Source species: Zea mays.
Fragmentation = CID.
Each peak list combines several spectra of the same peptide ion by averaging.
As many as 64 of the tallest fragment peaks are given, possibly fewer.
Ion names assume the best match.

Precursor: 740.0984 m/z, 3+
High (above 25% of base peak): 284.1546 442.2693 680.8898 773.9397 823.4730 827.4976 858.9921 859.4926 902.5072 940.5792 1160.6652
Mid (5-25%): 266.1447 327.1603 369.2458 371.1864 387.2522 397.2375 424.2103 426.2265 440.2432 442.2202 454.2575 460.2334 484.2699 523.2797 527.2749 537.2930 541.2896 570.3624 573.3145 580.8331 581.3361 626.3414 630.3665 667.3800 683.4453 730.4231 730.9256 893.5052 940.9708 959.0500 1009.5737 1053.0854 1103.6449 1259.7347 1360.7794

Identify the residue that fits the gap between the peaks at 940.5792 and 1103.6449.
With a residue mass of 163.0633, tyrosine (Y) matches the gap of 163.0657.

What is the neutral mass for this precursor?
Taking the proton mass 1.00728 off the m/z and then multiplying by 3 gives 2217.273 Da.

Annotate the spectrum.
442.2693: y4; 570.3624: y5 +K; 683.4453: y6 +I; 827.4976: y8 +SG; 940.5792: y9 +L; 1103.6449: y10 +Y; 1160.6652: y11 +G; 580.8331: y11++; 1259.7347: y12 +V; 630.3665: y12++; 1360.7794: y13 +T; 680.8898: y13++; 730.4231: y14++ +V; 773.9397: y15++ +S; 823.4730: y16++ +V; 858.9921: y17++ +A; 902.5072: y18++ +S; 959.0500: y19++ +I; 1009.5737: y20++ +T; 1053.0854: y21++ +S; 573.3145: b6; 893.5052: y18-H2O++; 284.1546: b3-H2O; 397.2375: b4-H2O; 484.2699: b5-H2O; 581.3361: y11++ iso1; 730.9256: y14++ iso1; 859.4926: y17++ iso1

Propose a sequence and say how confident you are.
1. LSTISAVSVTVGYLSGIKPGIR 99%

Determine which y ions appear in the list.
y4, y5, y6, y8, y9, y10, y11, y12, y13, y14, y15, y16, y17, y18, y19, y20 and y21.